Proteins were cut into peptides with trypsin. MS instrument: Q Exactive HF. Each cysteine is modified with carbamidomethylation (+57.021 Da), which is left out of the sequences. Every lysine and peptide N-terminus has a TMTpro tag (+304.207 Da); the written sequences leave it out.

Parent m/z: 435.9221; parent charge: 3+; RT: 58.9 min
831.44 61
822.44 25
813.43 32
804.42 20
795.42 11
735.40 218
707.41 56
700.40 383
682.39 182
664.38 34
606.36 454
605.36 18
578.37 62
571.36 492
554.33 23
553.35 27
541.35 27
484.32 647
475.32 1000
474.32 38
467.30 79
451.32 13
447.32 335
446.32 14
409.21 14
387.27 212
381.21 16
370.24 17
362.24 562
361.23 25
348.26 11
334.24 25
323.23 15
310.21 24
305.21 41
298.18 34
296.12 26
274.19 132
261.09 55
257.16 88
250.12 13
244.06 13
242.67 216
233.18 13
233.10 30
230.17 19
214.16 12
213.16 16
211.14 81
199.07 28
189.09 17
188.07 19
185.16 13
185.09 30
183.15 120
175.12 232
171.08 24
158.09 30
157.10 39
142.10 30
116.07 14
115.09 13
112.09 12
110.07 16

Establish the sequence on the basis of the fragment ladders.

Neutral mass 1304.744 Da (precursor m/z 435.9221, 3+).

y series, reading in from the C-terminus, initial value water plus a proton (19.018):
y1 175.12: +156.10 = R
y2 274.19: +99.07 = V
y3 387.27: +113.08 = L/I
y4 484.32: +97.05 = P
y5 571.36: +87.04 = S
y6 700.40: +129.04 = E
y7 831.44: +131.04 = M
End of the y ladder to MH+: 474.31 = a gap that fits A + V, or G + L/I, after taking off the terminal +304.21 (order open)

With a proton (1.007) as the starting point, the b ladder from the N-terminus reads:
b1 362.24: +361.23 = G with the terminal +304.21
b2 475.32: +113.08 = L/I
b3 606.36: +131.04 = M
b4 735.40: +129.04 = E
b5 822.44: +87.04 = S

Spectrum assigned to GIMESPIVR (calc. 1304.745 Da). These steps cannot tell L from I.

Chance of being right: 99%
Peak identities: 112.09: imm(R-NH3), 157.10: int SP-CO, 158.09: y1-NH3, 175.12: y1, 183.15: int PI-CO, 185.09: int SP, 185.16: int IV-CO, 211.14: int PI, 213.16: int IV, 233.10: int ME-CO, 242.67: y4 2+, 257.16: y2-NH3, 261.09: int ME, 274.19: y2, 298.18: int SPI, 305.21: cleaved tag, 310.21: int PIV, 334.24: a1, 362.24: b1, 370.24: y3-NH3, 387.27: y3, 447.32: a2, 467.30: y4-NH3, 475.32: b2, 484.32: y4, 553.35: y5-H2O, 554.33: y5-NH3, 571.36: y5, 578.37: a3, 606.36: b3, 682.39: y6-H2O, 700.40: y6, 707.41: a4, 735.40: b4, 804.42: b5-H2O, 813.43: y7-H2O, 822.44: b5, 831.44: y7